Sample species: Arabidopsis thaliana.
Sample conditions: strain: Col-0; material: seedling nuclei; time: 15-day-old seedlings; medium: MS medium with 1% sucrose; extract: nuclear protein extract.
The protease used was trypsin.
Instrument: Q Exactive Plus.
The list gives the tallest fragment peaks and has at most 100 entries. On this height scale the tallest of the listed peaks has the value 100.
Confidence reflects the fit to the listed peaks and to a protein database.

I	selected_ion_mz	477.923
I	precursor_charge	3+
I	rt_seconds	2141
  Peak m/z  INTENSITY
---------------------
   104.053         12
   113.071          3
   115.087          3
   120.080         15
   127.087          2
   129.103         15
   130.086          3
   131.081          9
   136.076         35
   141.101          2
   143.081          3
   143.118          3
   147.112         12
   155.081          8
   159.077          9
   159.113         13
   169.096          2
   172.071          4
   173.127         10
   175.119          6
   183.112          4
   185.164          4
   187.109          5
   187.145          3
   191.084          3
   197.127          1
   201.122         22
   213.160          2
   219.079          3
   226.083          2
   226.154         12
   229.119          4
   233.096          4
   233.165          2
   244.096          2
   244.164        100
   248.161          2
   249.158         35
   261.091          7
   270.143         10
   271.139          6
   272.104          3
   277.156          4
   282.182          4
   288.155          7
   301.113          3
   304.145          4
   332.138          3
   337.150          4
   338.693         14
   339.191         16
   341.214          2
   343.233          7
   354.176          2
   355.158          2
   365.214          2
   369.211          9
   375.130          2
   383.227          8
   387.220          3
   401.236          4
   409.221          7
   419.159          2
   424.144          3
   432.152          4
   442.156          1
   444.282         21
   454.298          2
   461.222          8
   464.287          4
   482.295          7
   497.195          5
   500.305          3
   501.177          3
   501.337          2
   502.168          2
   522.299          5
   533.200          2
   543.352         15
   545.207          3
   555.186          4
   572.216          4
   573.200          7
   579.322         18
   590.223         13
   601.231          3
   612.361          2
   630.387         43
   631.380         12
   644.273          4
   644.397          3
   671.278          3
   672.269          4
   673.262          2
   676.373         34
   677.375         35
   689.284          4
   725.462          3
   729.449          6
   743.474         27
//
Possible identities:
- ASMENGVLSVTVPK: 99%
Molecular formula: C61H106N16O21S
Share of listed intensity explained: 44%
Backbone bonds with an ion: 11 of 13
Neutral mass: 1430.747 Da
Residues whose order the peaks leave open: A1-S2, M3-E4
Fragment matches: imm(M) (104.053); y1-H2O (129.103); y1-NH3 (130.086); a2 (131.081); y1 (147.112); b2 (159.077); y2-H2O (226.154); y2 (244.164); int SVT-H2O (270.143); int NGV (271.139); b3-H2O (272.104); int SVT (288.155); int ENG (301.113); y3 (343.233); int MEN (375.130); int SVTV (387.220); int LSVT (401.236); b4 (419.159); int MENG (432.152); y4 (444.282); b5 (533.200); y5 (543.352); b6-H2O (572.216); b6-NH3 (573.200); b6 (590.223); y6-H2O (612.361); y6 (630.387); b7-H2O (671.278); b7-NH3 (672.269); b7 (689.284); y7-H2O (725.462); y7 (743.474)
Another precursor seems to contribute: YIPGISFR/2 at m/z 476.77, with y1 (175.119); b2 (277.156); y3 (409.221); y4 (522.299); y5 (579.322); y6 (676.373)